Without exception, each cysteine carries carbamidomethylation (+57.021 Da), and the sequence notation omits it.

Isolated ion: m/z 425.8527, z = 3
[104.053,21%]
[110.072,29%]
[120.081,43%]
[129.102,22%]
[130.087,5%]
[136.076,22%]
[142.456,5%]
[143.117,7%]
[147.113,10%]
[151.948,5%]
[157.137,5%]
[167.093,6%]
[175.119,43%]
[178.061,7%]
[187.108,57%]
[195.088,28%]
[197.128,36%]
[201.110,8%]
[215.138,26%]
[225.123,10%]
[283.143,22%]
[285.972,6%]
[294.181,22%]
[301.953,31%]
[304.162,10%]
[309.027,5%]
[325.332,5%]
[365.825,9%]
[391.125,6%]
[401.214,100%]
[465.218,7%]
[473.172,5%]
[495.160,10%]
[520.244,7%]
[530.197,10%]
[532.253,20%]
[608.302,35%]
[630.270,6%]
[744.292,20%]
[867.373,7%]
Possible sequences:
1) DVGHGYDMPER (99%)
Mods: none; Error: +1.0 ppm; Share of listed intensity explained: 51%; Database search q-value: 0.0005; Neutral mass: 1274.536 Da; Order not shown by the fragments: D1-H4, G5-D7
Ion assignments: 401.21 (y3) | 187.11 (a2) | 175.12 (y1) | 110.07 (imm H) | 195.09 (int. GH) | 136.08 (imm Y) | 104.05 (imm M) | 532.25 (y4) | 744.29 (b7) | 304.16 (y2) | 201.11 (y3²⁺) | 867.37 (y7) | 167.09 (int. GH-CO) | 473.17 (int. DMPE)

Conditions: The sample was sourced from Arabidopsis thaliana. The sample: strain: Columbia-0; genotype: wild type. Enzyme: trypsin. Recorded with HCD fragmentation (instrument: Q Exactive HF).